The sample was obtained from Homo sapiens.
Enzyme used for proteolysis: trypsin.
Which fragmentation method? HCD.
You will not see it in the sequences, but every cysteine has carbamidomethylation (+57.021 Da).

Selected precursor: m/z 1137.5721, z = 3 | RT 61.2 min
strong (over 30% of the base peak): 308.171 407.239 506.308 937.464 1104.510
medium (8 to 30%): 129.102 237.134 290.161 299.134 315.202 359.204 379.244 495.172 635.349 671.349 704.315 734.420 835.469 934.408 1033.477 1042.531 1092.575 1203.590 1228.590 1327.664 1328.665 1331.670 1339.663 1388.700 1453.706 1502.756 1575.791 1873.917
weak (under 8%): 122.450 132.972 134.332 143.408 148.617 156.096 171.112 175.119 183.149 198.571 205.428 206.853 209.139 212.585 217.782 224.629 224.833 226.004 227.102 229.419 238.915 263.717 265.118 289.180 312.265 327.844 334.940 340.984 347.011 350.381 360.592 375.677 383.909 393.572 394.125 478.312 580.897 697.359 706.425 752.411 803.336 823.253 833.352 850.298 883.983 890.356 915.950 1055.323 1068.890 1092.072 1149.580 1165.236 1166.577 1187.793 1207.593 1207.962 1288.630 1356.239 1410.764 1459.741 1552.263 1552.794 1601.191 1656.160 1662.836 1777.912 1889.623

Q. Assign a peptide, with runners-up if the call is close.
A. GLHVVEVTYDDVPIPNSPFKVAVTEGCQPSR
Confidence in the match: almost certain

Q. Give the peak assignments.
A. 171.112 (b2); 175.119 (y1); 209.139 (int(HV-28)); 237.134 (int(HV)); 265.118 (int(TY)); 290.161 (b3-18); 299.134 (int(PNS)); 308.171 (b3); 359.204 (y3); 379.244 (a4); 394.125 (int(YDD)); 407.239 (b4); 478.312 (a5); 495.172 (int(TYDD)); 506.308 (b5); 635.349 (b6); 671.349 (int(PNSPFK)); 704.315 (y6); 706.425 (a7); 734.420 (b7); 833.352 (y7); 835.469 (b8); 934.408 (y8); 937.464 (y17^2); 1033.477 (y9); 1042.531 (y19^2); 1092.072 (y20^2); 1104.510 (y10); 1149.580 (y21^2); 1203.590 (y11); 1228.590 (b11); 1288.630 (y23^2); 1327.664 (b12); 1328.665 (b12 M+1); 1331.670 (y12); 1388.700 (y25^2); 1453.706 (b27-18^2); 1502.756 (y27^2); 1552.263 (y28^2); 1575.791 (y14); 1662.836 (y15); 1873.917 (y17)

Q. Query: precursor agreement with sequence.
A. m/z (calc) = 1137.5732; error = -0.9 ppm.